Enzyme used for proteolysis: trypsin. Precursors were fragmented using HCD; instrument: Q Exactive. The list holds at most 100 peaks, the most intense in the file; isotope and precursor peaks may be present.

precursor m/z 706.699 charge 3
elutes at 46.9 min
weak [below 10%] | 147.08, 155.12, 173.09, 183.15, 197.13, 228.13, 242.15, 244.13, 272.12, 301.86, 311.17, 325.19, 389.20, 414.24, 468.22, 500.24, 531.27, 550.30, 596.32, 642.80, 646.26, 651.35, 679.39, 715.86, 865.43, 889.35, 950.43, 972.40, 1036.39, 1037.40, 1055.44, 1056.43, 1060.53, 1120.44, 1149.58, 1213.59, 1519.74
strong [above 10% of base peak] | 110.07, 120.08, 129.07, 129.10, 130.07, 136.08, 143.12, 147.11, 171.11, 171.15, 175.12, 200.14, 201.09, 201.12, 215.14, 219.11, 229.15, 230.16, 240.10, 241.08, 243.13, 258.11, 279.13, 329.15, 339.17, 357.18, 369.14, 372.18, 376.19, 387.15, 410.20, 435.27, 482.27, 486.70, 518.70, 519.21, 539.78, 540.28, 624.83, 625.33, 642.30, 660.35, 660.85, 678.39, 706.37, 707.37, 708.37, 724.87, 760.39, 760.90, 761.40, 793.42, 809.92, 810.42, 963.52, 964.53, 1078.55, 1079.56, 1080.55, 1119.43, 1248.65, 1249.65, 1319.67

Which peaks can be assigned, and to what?
175.12 is y(1), 435.27 is y(3), 550.30 is y(4), 678.39 is y(5), 793.42 is y(6), 963.52 is y(8), 482.27 is y(8) 2+, 1078.55 is y(9), 539.78 is y(9) 2+, 596.32 is y(10) 2+, 1248.65 is y(11), 624.83 is y(11) 2+, 1319.67 is y(12), 660.35 is y(12) 2+, 724.87 is y(13) 2+, 760.39 is y(14) 2+, 809.92 is y(15) 2+, 243.13 is b(2), 372.18 is b(3), 500.24 is b(4), 1060.53 is y(9)-H2O, 531.27 is y(9)-NH3 2+, 651.35 is y(12)-H2O 2+, 715.86 is y(13)-H2O 2+, 865.43 is y(16)-NH3 2+, 215.14 is a(2), 129.07 is internal AG, 143.12 is internal VA-CO, 171.11 is internal VA, 173.09 is internal AE-CO, 200.14 is internal QV-CO, 201.09 is internal AE, 228.13 is internal QV, 240.10 is internal EQ-H2O, 242.15 is internal AGI, 258.11 is internal EQ, 272.12 is internal AEA, 329.15 is internal AEAG, 339.17 is internal EQV-H2O, 357.18 is internal EQV, 369.14 is internal EEQ-H2O, 376.19 is internal DFL, 387.15 is internal EEQ, 120.08 is F immonium, 244.13 is b(2) M+1, 540.28 is y(9) 2+ M+1, 625.33 is y(11) 2+ M+1, 660.85 is y(12) 2+ M+1, 679.39 is y(5) M+1, 810.42 is y(15) 2+ M+1, 964.53 is y(8) M+1, 1079.56 is y(9) M+1, 1249.65 is y(11) M+1

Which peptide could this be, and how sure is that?
LEEQVAEAGIN(+0.98)GLDKDFLR
Match probability: 0.99
Next best: none close

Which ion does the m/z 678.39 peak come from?
The m/z 678.39 peak is y(5), meaning the last 5 residues (KDFLR), charge 1+.